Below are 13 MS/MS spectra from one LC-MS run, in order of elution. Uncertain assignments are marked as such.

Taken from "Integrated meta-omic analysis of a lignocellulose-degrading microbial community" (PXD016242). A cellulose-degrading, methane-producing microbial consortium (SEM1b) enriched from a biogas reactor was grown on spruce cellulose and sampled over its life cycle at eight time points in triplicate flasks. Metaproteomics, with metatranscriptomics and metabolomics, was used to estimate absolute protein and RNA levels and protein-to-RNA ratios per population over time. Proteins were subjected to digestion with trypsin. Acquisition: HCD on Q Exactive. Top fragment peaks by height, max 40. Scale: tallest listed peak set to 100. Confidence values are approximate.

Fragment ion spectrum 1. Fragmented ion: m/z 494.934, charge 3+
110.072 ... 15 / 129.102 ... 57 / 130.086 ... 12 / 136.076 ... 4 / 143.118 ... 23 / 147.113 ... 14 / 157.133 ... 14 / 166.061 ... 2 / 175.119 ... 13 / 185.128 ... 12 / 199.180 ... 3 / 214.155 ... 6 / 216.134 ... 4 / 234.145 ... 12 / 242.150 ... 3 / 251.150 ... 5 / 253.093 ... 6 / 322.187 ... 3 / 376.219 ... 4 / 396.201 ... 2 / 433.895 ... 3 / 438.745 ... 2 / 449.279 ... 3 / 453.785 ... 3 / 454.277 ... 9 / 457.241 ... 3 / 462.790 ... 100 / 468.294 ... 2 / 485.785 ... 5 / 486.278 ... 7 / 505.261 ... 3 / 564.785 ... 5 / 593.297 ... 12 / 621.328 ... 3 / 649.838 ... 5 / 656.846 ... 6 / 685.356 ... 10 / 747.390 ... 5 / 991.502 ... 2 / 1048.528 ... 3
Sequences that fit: {"IALH[Carbamidomethyl]DKDKEAASK": "low", "IALHDKDK[Carbamidomethyl]EAASK": "very low", "IALHDK[Carbamidomethyl]DKEAASK": "very low", "IALHD[Carbamidomethyl]KDKEAASK": "very low"}
The peaks do not settle the modification site.
Ion assignments (top candidate): 129.102: y(1)-H2O | 110.072: Imm-H | 147.113: y(1) | 157.133: a(2) | 593.297: y(10)^2+ | 130.086: y(1)-NH3 | 234.145: y(2) | 185.128: b(2) | 685.356: y(12)^2+ | 649.838: y(11)^2+ | 216.134: y(2)-H2O | 376.219: y(4) | 457.241: y(12)^3+ | 505.261: y(5) | 438.745: y(8)^2+ | 991.502: y(9)

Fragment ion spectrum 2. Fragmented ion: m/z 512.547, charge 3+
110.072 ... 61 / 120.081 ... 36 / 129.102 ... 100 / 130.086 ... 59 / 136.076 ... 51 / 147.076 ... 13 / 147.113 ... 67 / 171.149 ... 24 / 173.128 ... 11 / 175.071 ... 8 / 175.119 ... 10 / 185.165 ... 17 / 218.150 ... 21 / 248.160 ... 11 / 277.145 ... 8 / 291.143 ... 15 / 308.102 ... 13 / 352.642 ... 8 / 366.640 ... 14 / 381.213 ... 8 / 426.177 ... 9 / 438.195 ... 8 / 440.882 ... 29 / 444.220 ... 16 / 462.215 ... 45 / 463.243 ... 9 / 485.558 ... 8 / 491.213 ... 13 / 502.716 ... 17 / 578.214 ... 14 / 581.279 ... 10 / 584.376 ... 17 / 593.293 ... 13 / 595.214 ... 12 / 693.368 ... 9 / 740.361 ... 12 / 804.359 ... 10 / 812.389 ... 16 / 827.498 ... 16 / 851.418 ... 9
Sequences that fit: {"C[Trioxidation]RTGEHFM[Oxidation]EYAK": "high"}
Ion assignments: 129.102: y(1)-H2O | 147.113: y(1) | 110.072: Imm-H | 130.086: y(1)-NH3 | 136.076: Imm-Y | 462.215: y(11)^3+ | 120.081: Imm-F | 218.150: y(2) | 444.220: RTGE internal | 366.640: b(6)^2+ | 578.214: b(9)^2+ | 593.293: y(5)-CH4SO | 491.213: parent-CH4SO^3+ | 308.102: b(2) | 595.214: b(5) | 740.361: y(6)-CH4SO | 804.359: y(6) | 381.213: y(3)

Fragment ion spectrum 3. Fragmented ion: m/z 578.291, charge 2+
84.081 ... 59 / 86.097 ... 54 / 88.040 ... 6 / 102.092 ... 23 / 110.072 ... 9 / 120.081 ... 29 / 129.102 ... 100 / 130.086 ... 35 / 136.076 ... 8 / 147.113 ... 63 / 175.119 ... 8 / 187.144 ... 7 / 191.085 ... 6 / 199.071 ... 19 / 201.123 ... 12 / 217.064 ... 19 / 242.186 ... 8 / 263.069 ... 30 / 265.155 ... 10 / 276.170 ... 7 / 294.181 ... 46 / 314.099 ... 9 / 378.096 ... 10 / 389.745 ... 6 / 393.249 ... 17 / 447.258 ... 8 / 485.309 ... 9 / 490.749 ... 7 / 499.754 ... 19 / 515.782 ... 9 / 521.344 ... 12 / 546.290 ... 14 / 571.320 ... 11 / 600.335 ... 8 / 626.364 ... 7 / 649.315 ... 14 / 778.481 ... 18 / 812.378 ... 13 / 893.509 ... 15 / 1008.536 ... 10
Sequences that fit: not identified

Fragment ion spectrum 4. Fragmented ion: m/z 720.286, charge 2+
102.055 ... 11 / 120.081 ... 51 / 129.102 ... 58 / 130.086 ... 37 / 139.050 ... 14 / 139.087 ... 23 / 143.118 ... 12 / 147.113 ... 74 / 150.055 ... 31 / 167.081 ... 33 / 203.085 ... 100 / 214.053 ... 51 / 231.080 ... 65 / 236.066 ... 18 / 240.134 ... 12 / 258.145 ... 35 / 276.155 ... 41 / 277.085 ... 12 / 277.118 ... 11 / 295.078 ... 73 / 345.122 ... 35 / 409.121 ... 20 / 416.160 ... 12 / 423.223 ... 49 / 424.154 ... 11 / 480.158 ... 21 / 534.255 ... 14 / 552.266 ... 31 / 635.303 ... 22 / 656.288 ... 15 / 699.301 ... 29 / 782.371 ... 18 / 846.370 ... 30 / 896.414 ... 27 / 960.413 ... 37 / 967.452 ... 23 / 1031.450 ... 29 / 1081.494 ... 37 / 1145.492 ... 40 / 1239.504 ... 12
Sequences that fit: {"M[Dioxidation]MNANFM[Oxidation]EFEK": "low", "MM[Dioxidation]NANFM[Oxidation]EFEK": "very low"}
The peaks do not settle the modification site.
Ion assignments (top candidate): 147.113: y(1) | 295.078: b(2) | 129.102: y(1)-H2O | 120.081: Imm-F | 423.223: y(3) | 276.155: y(2) | 1145.492: y(9) | 130.086: y(1)-NH3 | 960.413: y(7) | 1081.494: y(9)-CH4SO | 258.145: y(2)-H2O | 552.266: y(4) | 846.370: y(6) | 699.301: y(5) | 1031.450: y(8) | 896.414: y(7)-CH4SO | 967.452: y(8)-CH4SO | 635.303: y(5)-CH4SO | 480.158: b(4) | 409.121: b(3) | 782.371: y(6)-CH4SO | 534.255: y(4)-H2O | 277.085: M[Oxidation]E internal | 102.055: Imm-E | 424.154: FM[Oxidation]E internal | 277.118: EF internal

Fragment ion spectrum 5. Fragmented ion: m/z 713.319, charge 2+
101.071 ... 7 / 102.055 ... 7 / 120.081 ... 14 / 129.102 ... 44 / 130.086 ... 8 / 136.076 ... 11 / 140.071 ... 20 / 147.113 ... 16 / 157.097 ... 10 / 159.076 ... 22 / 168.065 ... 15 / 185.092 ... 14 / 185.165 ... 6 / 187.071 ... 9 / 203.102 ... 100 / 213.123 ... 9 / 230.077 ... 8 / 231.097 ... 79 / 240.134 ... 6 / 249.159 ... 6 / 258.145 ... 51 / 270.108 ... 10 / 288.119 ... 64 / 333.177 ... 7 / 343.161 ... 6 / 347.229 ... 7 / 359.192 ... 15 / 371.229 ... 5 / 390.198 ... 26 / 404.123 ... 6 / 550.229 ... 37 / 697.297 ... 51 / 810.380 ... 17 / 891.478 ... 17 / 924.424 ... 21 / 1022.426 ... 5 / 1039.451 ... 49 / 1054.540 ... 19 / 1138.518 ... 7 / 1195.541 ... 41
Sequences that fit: {"TEGVDNLFC[Carbamidomethyl]GGEK": "moderate"}
Ion assignments: 203.102: a(2) | 231.097: b(2) | 288.119: b(3) | 258.145: y(2)-H2O | 697.297: y(6) | 1039.451: y(9) | 129.102: y(1)-H2O | 1195.541: y(11) | 550.229: y(5) | 390.198: y(4) | 159.076: EG-CO internal | 924.424: y(8) | 810.380: y(7) | 147.113: y(1) | 120.081: Imm-F | 270.108: b(3)-H2O | 157.097: GV internal | 187.071: EG internal | 130.086: y(1)-NH3 | 230.077: DN internal | 102.055: Imm-E | 1138.518: y(10) | 333.177: y(3) | 343.161: DNL internal | 404.123: C[Carbamidomethyl]GGE internal | 1022.426: y(9)-NH3

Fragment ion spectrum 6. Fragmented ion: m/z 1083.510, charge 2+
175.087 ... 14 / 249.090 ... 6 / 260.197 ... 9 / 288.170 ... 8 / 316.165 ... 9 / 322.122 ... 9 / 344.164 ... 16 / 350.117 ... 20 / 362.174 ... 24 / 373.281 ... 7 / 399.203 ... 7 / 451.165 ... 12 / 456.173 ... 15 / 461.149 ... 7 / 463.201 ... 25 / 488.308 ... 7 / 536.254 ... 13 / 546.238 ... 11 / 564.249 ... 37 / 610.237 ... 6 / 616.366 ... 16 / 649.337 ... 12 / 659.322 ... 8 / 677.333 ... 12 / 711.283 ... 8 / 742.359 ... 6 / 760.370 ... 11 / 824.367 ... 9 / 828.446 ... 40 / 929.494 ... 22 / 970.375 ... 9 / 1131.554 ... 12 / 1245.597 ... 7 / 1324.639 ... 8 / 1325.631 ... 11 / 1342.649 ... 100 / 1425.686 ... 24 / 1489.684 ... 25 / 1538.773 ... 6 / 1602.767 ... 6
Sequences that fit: {"LTMW[Dioxidation]IM[Oxidation]PNSDTPDQDLLK": "low", "LTM[Dioxidation]WIM[Oxidation]PNSDTPDQDLLK": "very low"}
The peaks do not settle the modification site.
Ion assignments (top candidate): 1342.649: y(12) | 828.446: y(7) | 564.249: b(4) | 1489.684: y(13) | 463.201: MW[Dioxidation]I internal | 1425.686: y(13)-CH4SO | 929.494: y(8) | 350.117: MW[Dioxidation] internal | 616.366: y(5) | 456.173: PDQD internal | 536.254: a(4) | 451.165: TMW[Dioxidation] internal | 677.333: b(5) | 649.337: a(5) | 1131.554: y(10) | 546.238: b(4)-H2O | 760.370: b(6)-CH4SO | 1325.631: y(12)-NH3 | 322.122: MW[Dioxidation]-CO internal | 824.367: b(6) | 260.197: y(2) | 1324.639: y(12)-H2O | 659.322: b(5)-H2O | 373.281: y(3) | 488.308: y(4) | 1245.597: y(11) | 610.237: MW[Dioxidation]IM[Oxidation] internal | 1602.767: y(14) | 1538.773: y(14)-CH4SO

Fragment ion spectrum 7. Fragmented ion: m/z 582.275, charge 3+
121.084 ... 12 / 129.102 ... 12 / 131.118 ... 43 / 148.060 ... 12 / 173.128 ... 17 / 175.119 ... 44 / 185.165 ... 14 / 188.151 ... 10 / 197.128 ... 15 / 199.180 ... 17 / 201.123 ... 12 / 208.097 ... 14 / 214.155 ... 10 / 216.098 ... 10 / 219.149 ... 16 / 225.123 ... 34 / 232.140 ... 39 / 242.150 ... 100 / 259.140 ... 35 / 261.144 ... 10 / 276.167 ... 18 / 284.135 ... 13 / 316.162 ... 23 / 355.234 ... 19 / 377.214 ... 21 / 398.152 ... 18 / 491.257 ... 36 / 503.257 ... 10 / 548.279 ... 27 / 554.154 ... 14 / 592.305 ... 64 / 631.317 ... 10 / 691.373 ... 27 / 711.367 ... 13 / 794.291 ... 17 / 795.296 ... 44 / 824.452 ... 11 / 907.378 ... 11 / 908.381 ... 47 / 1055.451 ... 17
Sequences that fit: {"IQLVGDDLFVTNTTR, carrying an iron(III) ion in place of three protons (+52.911 Da) at an undetermined site": "high"}
Ion assignments: 242.150: b(2) | 592.305: y(5) | 175.119: y(1) | 491.257: y(4) | 259.140: y(2)-NH3 | 225.123: b(2)-NH3 | 691.373: y(6) | 377.214: y(3) | 355.234: b(3) | 276.167: y(2) | 794.291: b(7) | 173.128: VT-CO internal | 201.123: VT internal | 907.378: b(8) | 214.155: a(2) | 216.098: TN internal

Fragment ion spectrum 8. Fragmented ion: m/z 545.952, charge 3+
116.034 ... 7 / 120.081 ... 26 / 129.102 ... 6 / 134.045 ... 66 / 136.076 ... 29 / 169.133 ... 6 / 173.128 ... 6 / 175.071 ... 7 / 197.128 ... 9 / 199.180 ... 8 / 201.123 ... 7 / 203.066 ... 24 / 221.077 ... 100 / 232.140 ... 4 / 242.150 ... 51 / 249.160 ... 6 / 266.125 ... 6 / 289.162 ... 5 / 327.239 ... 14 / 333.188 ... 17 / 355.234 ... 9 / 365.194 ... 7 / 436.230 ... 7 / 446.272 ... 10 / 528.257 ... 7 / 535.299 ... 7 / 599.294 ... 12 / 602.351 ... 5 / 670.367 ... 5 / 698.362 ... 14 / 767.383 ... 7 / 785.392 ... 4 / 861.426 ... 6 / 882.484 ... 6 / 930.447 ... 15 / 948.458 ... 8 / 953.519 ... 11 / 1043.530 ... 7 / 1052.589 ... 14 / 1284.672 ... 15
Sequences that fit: {"AGLIYGIGHAVYSISD": "very high"}
Ion assignments: 221.077: y(2) | 134.045: y(1) | 242.150: b(3) | 136.076: Imm-Y | 203.066: y(2)-H2O | 1284.672: b(13)-H2O | 1052.589: b(11) | 327.239: a(4) | 953.519: b(10) | 355.234: b(4) | 201.123: SI internal | 116.034: y(1)-H2O | 365.194: GIGH internal | 266.125: GHA internal | 882.484: b(9) | 173.128: SI-CO internal

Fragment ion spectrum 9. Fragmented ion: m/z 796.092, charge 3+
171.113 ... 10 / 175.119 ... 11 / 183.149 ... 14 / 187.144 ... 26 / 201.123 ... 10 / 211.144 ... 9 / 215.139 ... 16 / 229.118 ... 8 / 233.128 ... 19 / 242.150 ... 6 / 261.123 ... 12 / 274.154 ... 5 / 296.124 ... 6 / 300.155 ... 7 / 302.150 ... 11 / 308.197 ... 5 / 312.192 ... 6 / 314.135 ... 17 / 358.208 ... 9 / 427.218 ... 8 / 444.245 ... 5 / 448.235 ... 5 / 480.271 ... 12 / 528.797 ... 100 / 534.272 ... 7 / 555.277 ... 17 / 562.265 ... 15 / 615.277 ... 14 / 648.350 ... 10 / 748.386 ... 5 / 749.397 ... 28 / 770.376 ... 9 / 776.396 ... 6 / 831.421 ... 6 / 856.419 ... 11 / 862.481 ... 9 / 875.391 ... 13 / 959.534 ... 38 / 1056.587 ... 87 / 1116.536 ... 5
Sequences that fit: {"TLPYPGFPTDLQPPVTSLLC[Propionamide]R": "very low"}
Ion assignments: 528.797: y(9)^2+ | 1056.587: y(9) | 959.534: y(8) | 187.144: a(2) | 233.128: PY-CO internal | 314.135: PTD internal | 555.277: PTDLQ internal | 215.139: b(2) | 562.265: PYPGF internal | 615.277: PGFPTD internal | 183.149: LP-CO internal | 480.271: y(8)^2+ | 261.123: PY internal | 302.150: PGF internal | 175.119: y(1) | 201.123: VT internal | 862.481: y(7) | 211.144: LP internal | 427.218: PTDL internal | 229.118: DL internal | 312.192: b(3) | 776.396: b(7) | 296.124: PTD-H2O internal | 242.150: LQ internal

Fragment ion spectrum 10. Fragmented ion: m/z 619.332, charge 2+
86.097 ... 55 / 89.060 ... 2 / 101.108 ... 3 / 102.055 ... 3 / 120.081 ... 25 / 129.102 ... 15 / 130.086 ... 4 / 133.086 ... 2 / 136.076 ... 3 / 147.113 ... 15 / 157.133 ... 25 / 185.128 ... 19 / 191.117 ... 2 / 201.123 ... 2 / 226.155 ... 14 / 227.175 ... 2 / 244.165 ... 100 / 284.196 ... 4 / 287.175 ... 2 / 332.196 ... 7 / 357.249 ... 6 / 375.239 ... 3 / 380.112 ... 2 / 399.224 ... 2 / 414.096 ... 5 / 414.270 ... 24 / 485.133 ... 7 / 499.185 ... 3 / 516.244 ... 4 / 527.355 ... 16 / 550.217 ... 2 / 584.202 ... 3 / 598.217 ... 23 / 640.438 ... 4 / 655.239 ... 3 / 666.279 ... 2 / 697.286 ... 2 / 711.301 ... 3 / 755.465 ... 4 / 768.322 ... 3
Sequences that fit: {"LAFC[Trioxidation]DILGIPK": "high"}
Ion assignments: 244.165: y(2) | 86.097: Imm-L/I | 157.133: a(2) | 120.081: Imm-F | 414.270: y(4) | 598.217: b(5) | 185.128: b(2) | 527.355: y(5) | 147.113: y(1) | 129.102: y(1)-H2O | 226.155: y(2)-H2O | 485.133: AFC[Trioxidation]D internal | 332.196: b(3) | 357.249: y(3) | 414.096: FC[Trioxidation]D internal | 130.086: y(1)-NH3 | 640.438: y(6) | 284.196: ILG internal | 755.465: y(7) | 101.108: Imm-K | 711.301: b(6) | 399.224: DILG internal | 227.175: IL internal | 380.112: C[Trioxidation]DI internal

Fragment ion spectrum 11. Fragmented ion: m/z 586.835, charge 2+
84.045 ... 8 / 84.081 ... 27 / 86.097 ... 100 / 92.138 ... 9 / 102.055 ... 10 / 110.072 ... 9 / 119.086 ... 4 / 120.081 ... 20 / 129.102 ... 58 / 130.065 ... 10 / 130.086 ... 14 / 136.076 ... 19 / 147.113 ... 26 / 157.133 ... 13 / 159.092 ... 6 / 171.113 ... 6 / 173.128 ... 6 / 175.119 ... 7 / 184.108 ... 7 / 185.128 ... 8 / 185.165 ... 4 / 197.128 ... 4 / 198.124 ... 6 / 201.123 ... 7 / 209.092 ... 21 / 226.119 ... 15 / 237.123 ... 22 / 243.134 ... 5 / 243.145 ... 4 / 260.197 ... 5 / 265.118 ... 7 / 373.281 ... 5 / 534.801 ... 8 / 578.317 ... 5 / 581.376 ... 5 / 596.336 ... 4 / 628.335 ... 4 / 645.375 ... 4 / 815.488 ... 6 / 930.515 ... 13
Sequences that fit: {"NKDE[Methyl]AVELLK": "low", "NKDEAVE[Methyl]LLK": "low"}
The peaks do not settle the modification site.
Ion assignments (top candidate): 86.097: Imm-L/I | 129.102: y(1)-H2O | 84.081: Imm-K-NH3 | 147.113: y(1) | 226.119: b(2)-NH3 | 130.086: y(1)-NH3 | 930.515: y(8) | 102.055: Imm-E | 84.045: Imm-E-H2O | 815.488: y(7) | 260.197: y(2) | 578.317: parent-NH3^2+ | 373.281: y(3) | 243.145: b(2)

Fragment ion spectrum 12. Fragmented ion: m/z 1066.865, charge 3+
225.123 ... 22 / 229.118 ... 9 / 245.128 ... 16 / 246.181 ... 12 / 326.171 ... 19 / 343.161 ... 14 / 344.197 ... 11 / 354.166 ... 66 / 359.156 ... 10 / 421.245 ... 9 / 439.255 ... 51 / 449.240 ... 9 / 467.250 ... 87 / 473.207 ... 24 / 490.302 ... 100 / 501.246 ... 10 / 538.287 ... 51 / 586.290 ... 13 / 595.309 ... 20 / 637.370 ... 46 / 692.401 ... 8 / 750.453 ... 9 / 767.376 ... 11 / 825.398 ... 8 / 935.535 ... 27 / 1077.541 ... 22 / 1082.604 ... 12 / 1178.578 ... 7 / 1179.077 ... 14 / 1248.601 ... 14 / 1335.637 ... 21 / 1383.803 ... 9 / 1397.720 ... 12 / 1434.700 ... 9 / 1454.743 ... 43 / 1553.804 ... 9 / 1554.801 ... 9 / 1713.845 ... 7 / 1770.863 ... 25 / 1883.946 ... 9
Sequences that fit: {"QLEIAGETPDIM[Oxidation]IGC[Carbamidomethyl]VGGGSNFGGAIFPFVK picked at isotope +1": "moderate", "Q[Deamidated]LEIAGETPDIM[Oxidation]IGC[Carbamidomethyl]VGGGSNFGGAIFPFVK": "very low"}
The extra dalton could be deamidation or an isotope peak.
Ion assignments (top candidate): 490.302: y(4) | 467.250: b(4)-NH3 | 354.166: b(3)-NH3 | 538.287: b(5)-NH3 | 637.370: y(5) | 1454.743: y(15) | 935.535: y(9) | 1770.863: y(18) | 473.207: PDIM[Oxidation] internal | 225.123: b(2)-NH3 | 595.309: b(6)-NH3 | 326.171: PDI internal | 245.128: FP internal | 1179.077: y(23)^2+ isotope | 586.290: PDIM[Oxidation]I internal | 1397.720: y(14) | 246.181: y(2) | 1082.604: y(10) | 344.197: PFV internal | 359.156: AGET internal | 1554.801: y(16) isotope | 750.453: y(6) | 1553.804: y(16) | 1883.946: y(19) | 229.118: DI internal | 825.398: b(8)-NH3 | 1713.845: y(17) | 1178.578: y(23)^2+

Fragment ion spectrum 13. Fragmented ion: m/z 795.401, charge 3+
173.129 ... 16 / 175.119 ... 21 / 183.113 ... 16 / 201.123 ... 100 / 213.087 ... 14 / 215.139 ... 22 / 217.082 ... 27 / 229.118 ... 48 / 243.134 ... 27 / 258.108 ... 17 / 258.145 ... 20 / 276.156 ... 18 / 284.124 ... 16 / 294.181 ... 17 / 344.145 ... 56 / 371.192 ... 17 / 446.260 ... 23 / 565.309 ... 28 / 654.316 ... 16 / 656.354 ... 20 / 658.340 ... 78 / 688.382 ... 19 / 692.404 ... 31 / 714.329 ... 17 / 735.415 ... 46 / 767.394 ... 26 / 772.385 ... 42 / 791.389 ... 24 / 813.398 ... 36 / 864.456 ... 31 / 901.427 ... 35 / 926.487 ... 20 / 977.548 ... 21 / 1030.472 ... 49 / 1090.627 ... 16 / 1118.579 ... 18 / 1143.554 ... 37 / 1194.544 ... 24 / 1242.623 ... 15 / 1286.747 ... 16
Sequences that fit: {"DLDLEQVISEVLEQ[Deamidated]NPDAVEK": "very high"}
Ion assignments: 201.123: a(2) | 658.340: y(6) | 344.145: b(3) | 1030.472: y(9) | 229.118: b(2) | 772.385: y(7) | 1143.554: y(10) | 813.398: b(7) | 901.427: y(8) | 243.134: LE internal | 217.082: SE internal | 446.260: y(4) | 215.139: LE-CO internal | 258.145: y(2)-H2O | 926.487: b(8) | 276.156: y(2) | 714.329: b(6) | 258.108: EQ internal | 371.192: LEQ internal | 284.124: PDA internal | 1242.623: y(11) | 213.087: PD internal